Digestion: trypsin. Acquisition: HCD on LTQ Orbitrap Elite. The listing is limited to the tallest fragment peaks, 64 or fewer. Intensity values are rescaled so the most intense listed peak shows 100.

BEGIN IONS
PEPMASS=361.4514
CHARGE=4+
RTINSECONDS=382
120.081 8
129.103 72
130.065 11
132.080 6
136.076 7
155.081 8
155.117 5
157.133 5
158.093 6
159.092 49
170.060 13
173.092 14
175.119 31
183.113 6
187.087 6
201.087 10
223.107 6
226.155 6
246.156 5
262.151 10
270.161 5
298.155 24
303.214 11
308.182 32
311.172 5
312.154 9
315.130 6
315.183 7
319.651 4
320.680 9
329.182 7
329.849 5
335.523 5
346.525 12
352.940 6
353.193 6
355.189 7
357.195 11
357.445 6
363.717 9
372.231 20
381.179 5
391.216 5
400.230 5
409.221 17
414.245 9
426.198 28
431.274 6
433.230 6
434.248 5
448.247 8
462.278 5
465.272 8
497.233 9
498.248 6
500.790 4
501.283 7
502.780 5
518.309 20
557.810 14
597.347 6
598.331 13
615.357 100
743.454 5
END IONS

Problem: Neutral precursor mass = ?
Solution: Applying (m/z − 1.00728) × 4 yields 1441.776 Da.

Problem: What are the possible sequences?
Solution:
- KAENAWKPSQKR, very high

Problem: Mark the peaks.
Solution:
158.093: y1-NH3
159.092: immonium W
173.092: int(AE-CO)
175.119: y1
183.113: b2-NH3
201.087: int(AE)
226.155: int(KP)
303.214: y2
308.182: y5++
311.172: b3-H2O
312.154: b3-NH3
315.130: int(AEN)
315.183: int(WK)
329.182: b3
357.195: prec-NH3++++
357.445: prec-NH3++++ M+1
363.717: y6-NH3++
372.231: y6++
414.245: y3-NH3
426.198: b4-NH3
431.274: y3
465.272: y7++
497.233: b5-NH3
498.248: b9-NH3++
500.790: y8++
501.283: y4-NH3
518.309: y4
557.810: y9++
597.347: y5-H2O
598.331: y5-NH3
615.357: y5
743.454: y6

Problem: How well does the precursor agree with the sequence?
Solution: Expected m/z 361.4520; deviation -1.7 ppm.

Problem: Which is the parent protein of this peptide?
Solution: Eukaryotic translation initiation factor 4 gamma 3 (Eif4g3, Q80XI3), residues 723 to 734.